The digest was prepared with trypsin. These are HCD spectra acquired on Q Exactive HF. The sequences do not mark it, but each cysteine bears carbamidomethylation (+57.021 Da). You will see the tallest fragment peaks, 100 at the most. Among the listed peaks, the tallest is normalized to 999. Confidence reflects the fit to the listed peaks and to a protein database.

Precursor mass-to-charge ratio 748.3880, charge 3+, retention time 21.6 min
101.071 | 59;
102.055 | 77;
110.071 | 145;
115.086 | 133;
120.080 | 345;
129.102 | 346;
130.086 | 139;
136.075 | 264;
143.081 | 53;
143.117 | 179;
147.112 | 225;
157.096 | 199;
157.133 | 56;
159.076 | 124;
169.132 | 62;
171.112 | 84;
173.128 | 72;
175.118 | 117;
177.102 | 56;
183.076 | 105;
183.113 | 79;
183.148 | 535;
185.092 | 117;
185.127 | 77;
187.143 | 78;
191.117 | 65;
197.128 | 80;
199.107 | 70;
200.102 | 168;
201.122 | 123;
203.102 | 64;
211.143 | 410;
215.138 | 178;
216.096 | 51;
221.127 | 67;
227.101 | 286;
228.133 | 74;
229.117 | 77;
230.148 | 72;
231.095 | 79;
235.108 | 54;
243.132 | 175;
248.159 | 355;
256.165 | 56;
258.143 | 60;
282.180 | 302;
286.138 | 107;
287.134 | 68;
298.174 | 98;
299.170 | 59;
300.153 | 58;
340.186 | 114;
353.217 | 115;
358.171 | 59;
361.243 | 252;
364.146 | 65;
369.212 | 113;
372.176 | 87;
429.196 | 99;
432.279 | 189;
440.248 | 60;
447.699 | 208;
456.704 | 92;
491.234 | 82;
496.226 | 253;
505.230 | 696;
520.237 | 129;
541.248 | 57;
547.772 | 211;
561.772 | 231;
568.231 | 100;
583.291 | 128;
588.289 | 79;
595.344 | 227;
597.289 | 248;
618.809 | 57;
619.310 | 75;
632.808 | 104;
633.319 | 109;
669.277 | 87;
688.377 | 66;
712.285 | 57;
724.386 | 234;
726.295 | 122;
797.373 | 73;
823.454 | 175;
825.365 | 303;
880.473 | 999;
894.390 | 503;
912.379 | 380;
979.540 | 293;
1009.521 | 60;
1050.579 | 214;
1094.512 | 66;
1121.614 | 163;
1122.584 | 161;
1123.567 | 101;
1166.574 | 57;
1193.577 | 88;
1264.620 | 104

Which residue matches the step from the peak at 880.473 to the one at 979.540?
The separation is 99.067, consistent with valine (V) at residue mass 99.068.

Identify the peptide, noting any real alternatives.
LSDHDTGVSPLAAVGVEYALTK
Conf.: confident, 99%

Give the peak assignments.
147.112 (y1+) | 248.159 (y2+) | 361.243 (y3+) | 432.279 (y4+) | 595.344 (y5+) | 298.174 (y5++) | 724.386 (y6+) | 823.454 (y7+) | 880.473 (y8+) | 979.540 (y9+) | 1050.579 (y10+) | 1121.614 (y11+) | 201.122 (b2+) | 568.231 (b5+) | 669.277 (b6+) | 726.295 (b7+) | 825.365 (b8+) | 456.704 (b9++) | 505.230 (b10++) | 561.772 (b11++) | 1193.577 (b12+) | 597.289 (b12++) | 1264.620 (b13+) | 632.808 (b13++) | 129.102 (y1-H2O+) | 130.086 (y1-NH3+) | 230.148 (y2-H2O+) | 183.113 (b2-H2O+) | 894.390 (b9-H2O+) | 447.699 (b9-H2O++) | 496.226 (b10-H2O++) | 588.289 (b12-H2O++) | 173.128 (a2+) | 797.373 (a8+) | 115.086 (internal AA-CO) | 143.081 (internal AA) | 143.117 (internal AV-CO) | 157.096 (internal GV) | 157.133 (internal LA-CO) | 159.076 (internal TG) | 171.112 (internal AV) | 183.148 (internal PL-CO) | 185.092 (internal SP) | 185.127 (internal LA) | 187.143 (internal LT-CO) | 197.128 (internal LT-H2O) | 211.143 (internal PL) | 215.138 (internal LT) | 228.133 (internal AVG) | 229.117 (internal VE) | 235.108 (internal YA) | 256.165 (internal LAA) | 258.143 (internal TGV) | 282.180 (internal PLA) | 286.138 (internal GVE) | 299.170 (internal AAVG) | 353.217 (internal PLAA) | 364.146 (internal EYA) | 369.212 (internal SPLA) | 102.055 (E immonium) | 110.071 (H immonium) | 136.075 (Y immonium)

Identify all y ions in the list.
y1, y2, y3, y4, y5, y6, y7, y8, y9, y10 and y11.

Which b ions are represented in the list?
b2, b5, b6, b7, b8, b9, b10, b11, b12 and b13.

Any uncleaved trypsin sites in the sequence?
No missed cleavages.